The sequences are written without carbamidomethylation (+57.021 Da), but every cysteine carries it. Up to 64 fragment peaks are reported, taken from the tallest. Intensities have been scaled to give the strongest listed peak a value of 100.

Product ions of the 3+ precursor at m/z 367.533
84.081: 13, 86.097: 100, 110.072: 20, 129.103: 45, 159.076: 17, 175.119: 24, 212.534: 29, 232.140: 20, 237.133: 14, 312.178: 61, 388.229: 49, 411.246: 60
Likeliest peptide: VHLYEAGVGR [fairly high, 90%]
Theoretical neutral mass: 1099.5774 Da
Backbone bonds with an ion: 4 of 9
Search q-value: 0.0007
Precursor neutral mass: 1099.577 Da
Stretches of unproven order: V1-H2, L3-A6, G7-V8
Peak assignments: 175.119 = y1 +R, 232.140 = y2 +G, 388.229 = y4 +GV, 237.133 = b2 +VH, 86.097 = imm(L/I), 110.072 = imm(H)

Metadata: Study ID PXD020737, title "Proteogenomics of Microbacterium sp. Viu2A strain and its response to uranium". organism=Microbacterium sp. Recorded for this sample: strain: Viu2A. Peptides were produced with trypsin as the protease. Measured on Q Exactive HF.